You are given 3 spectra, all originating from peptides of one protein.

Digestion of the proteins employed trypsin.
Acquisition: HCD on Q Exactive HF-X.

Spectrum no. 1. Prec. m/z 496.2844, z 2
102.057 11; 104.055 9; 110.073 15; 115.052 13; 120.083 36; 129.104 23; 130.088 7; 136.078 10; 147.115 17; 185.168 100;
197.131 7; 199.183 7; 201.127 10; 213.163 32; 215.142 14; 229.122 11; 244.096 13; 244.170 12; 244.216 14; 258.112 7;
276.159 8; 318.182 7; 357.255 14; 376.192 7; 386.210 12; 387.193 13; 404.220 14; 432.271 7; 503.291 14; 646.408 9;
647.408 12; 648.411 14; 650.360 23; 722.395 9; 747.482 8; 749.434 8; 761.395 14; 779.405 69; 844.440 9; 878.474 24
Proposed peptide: IVEFVQEK, almost certain, 99%
Assignments: a2 = 185.168, y6 = 779.405, F immonium = 120.083, b2 = 213.163, y7 = 878.474, y5 = 650.360, y1-H2O = 129.104, y1 = 147.115, y6-H2O = 761.395, y4 = 503.291, y3 = 404.220, y3-NH3 = 387.193, y3-H2O = 386.210, int. VE = 229.122, E immonium = 102.057, int. VE-CO = 201.127, y2 = 276.159, int. VEF = 376.192, y1-NH3 = 130.088, int. QE = 258.112

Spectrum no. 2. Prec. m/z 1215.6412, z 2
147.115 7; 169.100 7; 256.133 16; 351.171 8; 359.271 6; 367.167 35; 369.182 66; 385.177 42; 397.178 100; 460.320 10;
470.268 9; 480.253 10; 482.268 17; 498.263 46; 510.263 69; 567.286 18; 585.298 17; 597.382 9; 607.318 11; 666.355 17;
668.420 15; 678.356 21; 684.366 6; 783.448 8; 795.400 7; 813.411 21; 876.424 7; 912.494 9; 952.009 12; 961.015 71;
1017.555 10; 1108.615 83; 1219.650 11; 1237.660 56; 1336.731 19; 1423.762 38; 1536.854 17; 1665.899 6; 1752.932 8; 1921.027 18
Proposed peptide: (-17.03)-QDGLLPASELSVEPVEDAHTLVK, almost certain, 99%
Assignments: b4 = 397.178, y10 = 1108.615, y18^2 = 961.015, b5 = 510.263, a4 = 369.182, y11 = 1237.660, int. PASEL = 498.263, int. PASE = 385.177, y13 = 1423.762, b7 = 678.356, y12 = 1336.731, y18 = 1921.027, a5 = 482.268, y14 = 1536.854, int. PASELS = 585.298, int. PAS = 256.133, y6 = 668.420, y18-H2O^2 = 952.009, b6 = 607.318, y11-H2O = 1219.650, y19^2 = 1017.555, y4 = 460.320, y5 = 597.382, y8 = 912.494, y16 = 1752.932, y7 = 783.448, y1 = 147.115, b9-H2O = 876.424, int. PA = 169.100, y15 = 1665.899, y3 = 359.271

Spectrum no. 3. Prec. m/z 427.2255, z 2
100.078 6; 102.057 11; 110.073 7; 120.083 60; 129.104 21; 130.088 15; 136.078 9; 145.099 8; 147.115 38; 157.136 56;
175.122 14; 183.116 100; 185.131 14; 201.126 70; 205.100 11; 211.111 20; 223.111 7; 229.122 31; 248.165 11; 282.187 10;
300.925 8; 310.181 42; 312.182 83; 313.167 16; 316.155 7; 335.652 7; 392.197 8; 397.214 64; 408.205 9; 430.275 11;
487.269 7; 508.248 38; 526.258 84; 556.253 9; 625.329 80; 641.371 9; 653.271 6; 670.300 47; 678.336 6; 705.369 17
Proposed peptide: EVVESYK, almost certain, 99%
Assignments: y4 = 526.258, y5 = 625.329, a2 = 201.126, y3 = 397.214, y2 = 310.181, y4-H2O = 508.248, y1 = 147.115, b2 = 229.122, y1-H2O = 129.104, b2-H2O = 211.111, y5^2 = 313.167, y1-NH3 = 130.088, a1 = 102.057, Y immonium = 136.078, int. VES = 316.155

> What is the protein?
30S ribosomal protein S1 (rpfA, A0A1D2LUN4, Brochothrix thermosphacta).

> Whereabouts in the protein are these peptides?
QDGLLPASELSVEPVEDAHTLVK (40-62), IVEFVQEK (152-159), EVVESYK (361-367).

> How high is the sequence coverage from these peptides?
Of 393 residues, they cover 38 (10%).